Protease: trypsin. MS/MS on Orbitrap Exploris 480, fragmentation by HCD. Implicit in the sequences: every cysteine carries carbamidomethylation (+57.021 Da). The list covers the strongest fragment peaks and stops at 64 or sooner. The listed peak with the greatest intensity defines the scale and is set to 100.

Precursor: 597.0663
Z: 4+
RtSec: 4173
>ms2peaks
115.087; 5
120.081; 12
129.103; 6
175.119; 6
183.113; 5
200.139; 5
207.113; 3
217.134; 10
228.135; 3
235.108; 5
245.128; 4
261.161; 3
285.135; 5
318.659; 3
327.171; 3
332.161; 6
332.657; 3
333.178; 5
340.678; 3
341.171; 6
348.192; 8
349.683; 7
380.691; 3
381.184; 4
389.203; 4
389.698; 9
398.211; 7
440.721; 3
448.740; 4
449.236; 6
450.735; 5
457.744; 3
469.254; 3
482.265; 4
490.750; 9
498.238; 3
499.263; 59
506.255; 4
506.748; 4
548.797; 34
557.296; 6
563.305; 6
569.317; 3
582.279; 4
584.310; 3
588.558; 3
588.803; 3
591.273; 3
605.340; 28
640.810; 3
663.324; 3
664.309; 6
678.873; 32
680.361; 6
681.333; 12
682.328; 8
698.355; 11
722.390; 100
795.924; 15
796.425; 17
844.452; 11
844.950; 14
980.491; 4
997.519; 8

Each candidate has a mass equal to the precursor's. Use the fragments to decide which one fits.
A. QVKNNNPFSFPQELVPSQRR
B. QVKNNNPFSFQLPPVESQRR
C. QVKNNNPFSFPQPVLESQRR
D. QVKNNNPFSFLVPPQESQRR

(D)
In terms of matched b and y ions, the counts are 13 for A, 13 for B, 13 for C and 17 for D.

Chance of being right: 0.99
Matched peaks:
- 175.119: y1
- 450.735: y7^2
- 997.519: y8
- 499.263: y8^2
- 333.178: y8^3
- 548.797: y9^2
- 605.340: y10^2
- 678.873: y11^2
- 722.390: y12^2
- 795.924: y13^2
- 844.452: y14^2
- 563.305: y14^3
- 228.135: b2
- 584.310: b5
- 698.355: b6
- 349.683: b6^2
- 398.211: b7^2
- 980.491: y8-NH3
- 490.750: y8-NH3^2
- 681.333: b6-NH3
- 340.678: b6-H2O^2
- 341.171: b6-NH3^2
- 389.203: b7-H2O^2
- 389.698: b7-NH3^2
- 506.255: b9-H2O^2
- 506.748: b9-NH3^2
- 200.139: a2
- 207.113: int. FS-CO
- 217.134: int. PF-CO
- 235.108: int. FS
- 245.128: int. PF
- 261.161: int. FL
- 332.161: int. PFS
- 348.192: int. SFL
- 120.081: imm(F)
- 796.425: y13^2 M+1
- 844.950: y14^2 M+1